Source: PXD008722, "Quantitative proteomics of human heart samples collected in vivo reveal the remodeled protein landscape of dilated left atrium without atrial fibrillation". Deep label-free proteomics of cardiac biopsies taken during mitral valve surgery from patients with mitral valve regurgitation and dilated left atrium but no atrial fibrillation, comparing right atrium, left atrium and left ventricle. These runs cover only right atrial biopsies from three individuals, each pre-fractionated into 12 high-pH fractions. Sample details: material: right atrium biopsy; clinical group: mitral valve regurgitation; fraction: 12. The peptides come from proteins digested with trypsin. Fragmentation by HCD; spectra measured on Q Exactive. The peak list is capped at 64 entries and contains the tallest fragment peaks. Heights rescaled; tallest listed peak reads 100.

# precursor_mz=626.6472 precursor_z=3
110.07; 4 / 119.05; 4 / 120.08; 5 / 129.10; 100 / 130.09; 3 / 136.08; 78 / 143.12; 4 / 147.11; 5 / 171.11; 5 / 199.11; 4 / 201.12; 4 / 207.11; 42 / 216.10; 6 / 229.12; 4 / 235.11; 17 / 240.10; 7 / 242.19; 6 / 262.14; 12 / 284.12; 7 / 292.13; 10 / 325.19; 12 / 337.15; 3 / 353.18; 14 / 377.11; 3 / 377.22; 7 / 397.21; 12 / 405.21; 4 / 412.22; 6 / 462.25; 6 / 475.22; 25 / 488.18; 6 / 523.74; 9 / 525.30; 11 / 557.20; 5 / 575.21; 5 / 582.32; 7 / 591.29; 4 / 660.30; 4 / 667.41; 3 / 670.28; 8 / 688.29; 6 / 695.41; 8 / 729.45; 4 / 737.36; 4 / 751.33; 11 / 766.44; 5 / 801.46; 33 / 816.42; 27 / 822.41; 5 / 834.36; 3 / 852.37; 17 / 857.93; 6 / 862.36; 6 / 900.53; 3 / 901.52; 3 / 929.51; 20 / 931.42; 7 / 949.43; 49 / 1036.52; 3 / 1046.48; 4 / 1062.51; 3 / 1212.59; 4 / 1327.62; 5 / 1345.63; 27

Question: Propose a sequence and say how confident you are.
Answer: YAGLKPGELPTC[+57.0215]ESLKD [secure]

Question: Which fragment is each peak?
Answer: 136.08: Imm-Y, 143.12: int(GL-CO), 171.11: int(GL), 199.11: int(PT), 201.12: int(SL), 207.11: a2, 235.11: b2, 242.19: int(LK), 262.14: y2, 284.12: int(PGE), 292.13: b3, 377.11: int(C[+57.0215]ES), 377.22: a4, 397.21: int(PGEL), 405.21: b4, 412.22: int(KPGE), 462.25: y4, 475.22: y8++, 488.18: int(PTC[+57.0215]E), 575.21: int(PTC[+57.0215]ES), 591.29: y5, 688.29: int(PTC[+57.0215]ESL), 737.36: y13++, 751.33: y6, 816.42: b8, 822.41: y15++, 834.36: y7-H2O, 852.37: y7, 857.93: y16++, 929.51: b9, 931.42: y8-H2O, 949.43: y8, 1062.51: y9, 1327.62: y12-H2O, 1345.63: y12

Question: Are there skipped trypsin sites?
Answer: 1 (after K16).

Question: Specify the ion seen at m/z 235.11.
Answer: m/z 235.11 is identified as b2, representing the first 2 residues (YA), charge 1+.